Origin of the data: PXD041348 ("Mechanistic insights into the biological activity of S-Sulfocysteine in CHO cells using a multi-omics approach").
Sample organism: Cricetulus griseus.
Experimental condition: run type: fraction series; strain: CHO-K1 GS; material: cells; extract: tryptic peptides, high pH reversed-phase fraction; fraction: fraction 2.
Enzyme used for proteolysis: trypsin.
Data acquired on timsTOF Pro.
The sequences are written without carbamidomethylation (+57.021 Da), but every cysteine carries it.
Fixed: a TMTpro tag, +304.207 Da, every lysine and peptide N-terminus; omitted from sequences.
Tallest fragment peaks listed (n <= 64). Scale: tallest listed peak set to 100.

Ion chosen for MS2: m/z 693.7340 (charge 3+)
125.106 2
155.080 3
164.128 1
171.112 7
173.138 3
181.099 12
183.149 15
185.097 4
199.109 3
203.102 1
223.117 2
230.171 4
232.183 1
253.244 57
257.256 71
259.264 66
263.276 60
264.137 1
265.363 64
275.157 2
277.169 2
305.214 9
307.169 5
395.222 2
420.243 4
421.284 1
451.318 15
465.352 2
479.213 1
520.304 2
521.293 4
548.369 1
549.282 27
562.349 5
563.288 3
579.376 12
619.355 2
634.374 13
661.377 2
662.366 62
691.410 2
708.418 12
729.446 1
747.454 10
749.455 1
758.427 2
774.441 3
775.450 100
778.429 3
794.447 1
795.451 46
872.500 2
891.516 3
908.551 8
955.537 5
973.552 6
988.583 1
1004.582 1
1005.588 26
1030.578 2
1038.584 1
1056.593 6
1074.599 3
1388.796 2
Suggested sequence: DEILPTTPISEQK
Confidence: firm, 99%
Other candidates: none in contention
Mods: only the fixed ones
Formula: C80[13C]14H157N17[15N]4O30
Theoretical neutral mass: 2078.1756 Da
Error: +2.2 ppm
Share of listed intensity explained: 48%
Bonds covered: 11 of 12
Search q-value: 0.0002
Observed mass: 2078.180 Da
Order taken from the database: P8-I9
Marked peaks:
- b4, 775.450
- b3, 662.366
- y4, 795.451
- b2, 549.282
- y6, 1005.588
- y1, 451.318
- a3, 634.374
- y2, 579.376
- y3, 708.418
- a4, 747.454
- intact tag, 305.214
- PT-28 internal, 171.112
- b7-18, 1056.593
- b6, 973.552
- y2-17, 562.349
- b6-18, 955.537
- b1, 420.243
- a2, 521.293
- y4-17, 778.429
- b7, 1074.599
- PT internal, 199.109
- y5-17, 891.516
- b5, 872.500
- TT internal, 203.102